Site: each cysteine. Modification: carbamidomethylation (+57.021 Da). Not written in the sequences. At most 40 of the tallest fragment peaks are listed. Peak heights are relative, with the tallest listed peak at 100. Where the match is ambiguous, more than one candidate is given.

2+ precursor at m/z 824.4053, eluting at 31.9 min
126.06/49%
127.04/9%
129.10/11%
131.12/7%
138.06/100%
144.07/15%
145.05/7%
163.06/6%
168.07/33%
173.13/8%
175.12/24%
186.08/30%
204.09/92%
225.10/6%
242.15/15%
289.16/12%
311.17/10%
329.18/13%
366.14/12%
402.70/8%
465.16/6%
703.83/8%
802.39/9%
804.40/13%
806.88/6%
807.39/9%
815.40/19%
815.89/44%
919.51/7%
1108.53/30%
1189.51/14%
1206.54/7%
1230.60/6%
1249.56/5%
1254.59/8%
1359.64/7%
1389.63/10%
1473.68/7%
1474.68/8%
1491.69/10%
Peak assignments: {"y1+": 175.12, "y2+": 289.16, "y11+": 1249.56, "y13+": 1491.69, "b11+": 1230.60, "b12+": 1359.64, "b13+": 1473.68, "y13-NH3+": 1474.68, "parent-H2O++": 815.40, "parent-NH3++": 815.89}
Possible peptides:
- RLQ(deam)SIGTENTEENR (0.80)
Measured neutral mass: 1646.796 Da

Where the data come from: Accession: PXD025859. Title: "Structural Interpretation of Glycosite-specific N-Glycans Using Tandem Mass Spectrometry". The study develops StrucGP, an algorithm for interpreting site-specific N-glycan structures on intact glycopeptides from tandem mass spectra. Intact glycopeptides from mouse brain, Drosophila cells and a mixture of four standard glycoproteins were analysed, using different combinations of desalting and enrichment columns and exoglycosidase digestions (sialidase, fucosidase, hexosaminidase, galactosidase) to validate the structure assignments. Sample conditions: organism: Mus musculus; material: brain; treatment: sialidase. Protein digestion was performed with trypsin. Note that the data were acquired on Orbitrap Fusion Lumos with HCD fragmentation.